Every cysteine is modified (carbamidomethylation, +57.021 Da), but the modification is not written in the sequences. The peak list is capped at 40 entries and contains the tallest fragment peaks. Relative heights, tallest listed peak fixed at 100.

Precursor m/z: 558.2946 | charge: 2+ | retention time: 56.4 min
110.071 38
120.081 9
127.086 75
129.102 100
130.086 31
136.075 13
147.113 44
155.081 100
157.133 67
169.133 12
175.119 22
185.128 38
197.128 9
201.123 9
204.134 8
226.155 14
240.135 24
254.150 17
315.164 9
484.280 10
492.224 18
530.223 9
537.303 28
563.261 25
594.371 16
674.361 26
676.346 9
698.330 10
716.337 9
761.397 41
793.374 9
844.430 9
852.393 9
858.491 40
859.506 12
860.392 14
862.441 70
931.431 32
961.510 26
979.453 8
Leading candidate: GPVTSHGFSVK (confidence 99%)
Chemical formula: C50H78N14O15
Explained intensity: 62%
Bonds covered: 6 of 10
Species: Mus musculus
Residues whose order the peaks leave open: G1-P2, G7-V10
Annotated peaks:
110.071 38 Imm-H
120.081 9 Imm-F
127.086 75 a2+
129.102 100 y1-H2O+
130.086 31 y1-NH3+
136.075 13 ?
147.113 44 y1+
155.081 100 b2+
157.133 67 ?
169.133 12 int PV-CO
175.119 22 ?
185.128 38 ?
197.128 9 int PV
201.123 9 int VT
204.134 8 ?
226.155 14 a3+
240.135 24 ?
254.150 17 b3+
315.164 9 ?
484.280 10 ?
492.224 18 ?
530.223 9 ?
537.303 28 y5+
563.261 25 ?
594.371 16 ?
674.361 26 y6+
676.346 9 ?
698.330 10 ?
716.337 9 ?
761.397 41 y7+
793.374 9 ?
844.430 9 y8-H2O+
852.393 9 b9-H2O+
858.491 40 ?
859.506 12 ?
860.392 14 ?
862.441 70 y8+
931.431 32 ?
961.510 26 y9+
979.453 8 ?

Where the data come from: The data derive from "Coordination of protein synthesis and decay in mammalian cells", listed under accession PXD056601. Species: Mus musculus. The enzyme used for digestion was trypsin. Instrument: Orbitrap Exploris 480; fragmentation: HCD.